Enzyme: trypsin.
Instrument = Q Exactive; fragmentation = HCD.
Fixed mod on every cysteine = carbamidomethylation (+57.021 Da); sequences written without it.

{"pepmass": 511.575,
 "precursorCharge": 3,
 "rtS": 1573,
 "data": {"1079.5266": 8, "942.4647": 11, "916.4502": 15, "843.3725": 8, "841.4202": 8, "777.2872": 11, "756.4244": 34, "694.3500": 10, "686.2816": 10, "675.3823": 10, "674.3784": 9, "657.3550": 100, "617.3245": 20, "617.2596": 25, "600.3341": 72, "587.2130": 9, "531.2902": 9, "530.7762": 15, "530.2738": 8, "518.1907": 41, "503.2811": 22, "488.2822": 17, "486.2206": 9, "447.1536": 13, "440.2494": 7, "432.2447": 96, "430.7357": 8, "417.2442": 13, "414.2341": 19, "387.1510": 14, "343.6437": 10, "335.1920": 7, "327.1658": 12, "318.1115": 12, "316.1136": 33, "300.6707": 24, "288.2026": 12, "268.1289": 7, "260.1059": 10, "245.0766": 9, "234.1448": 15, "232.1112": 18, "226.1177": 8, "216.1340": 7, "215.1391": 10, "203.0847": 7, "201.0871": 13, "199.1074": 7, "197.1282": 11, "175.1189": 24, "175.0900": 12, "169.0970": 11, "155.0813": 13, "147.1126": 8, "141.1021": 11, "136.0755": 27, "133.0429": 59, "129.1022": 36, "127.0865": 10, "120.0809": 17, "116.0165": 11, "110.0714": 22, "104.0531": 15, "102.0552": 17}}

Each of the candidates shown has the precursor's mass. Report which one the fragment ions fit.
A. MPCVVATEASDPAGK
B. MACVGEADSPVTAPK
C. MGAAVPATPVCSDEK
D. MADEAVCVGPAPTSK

D, i.e. MADEAVCVGPAPTSK. Matched fragment ions of the b and y series: 1 for A, 2 for B, 2 for C and 16 for D.

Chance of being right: 99%
Peak identities: y1 = 147.1126; y2 = 234.1448; y3 = 335.1920; y4 = 432.2447; y5 = 503.2811; y6 = 600.3341; y6 2+ = 300.6707; y7 = 657.3550; y8 = 756.4244; y9 = 916.4502; b2 = 203.0847; b3 = 318.1115; b4 = 447.1536; b5 = 518.1907; b6 = 617.2596; b7 = 777.2872; y1-H2O = 129.1022; y2-H2O = 216.1340; y4-H2O = 414.2341; a2 = 175.0900; int GP-CO = 127.0865; int PA-CO = 141.1021; int GP = 155.0813; int PA = 169.0970; int PT = 199.1074; int EA = 201.0871; int GPA = 226.1177; int VC-CO = 232.1112; int DE = 245.0766; int VC = 260.1059; int ADE = 316.1136; int ADEA = 387.1510; E immonium = 102.0552; M immonium = 104.0531; C(cam) immonium = 133.0429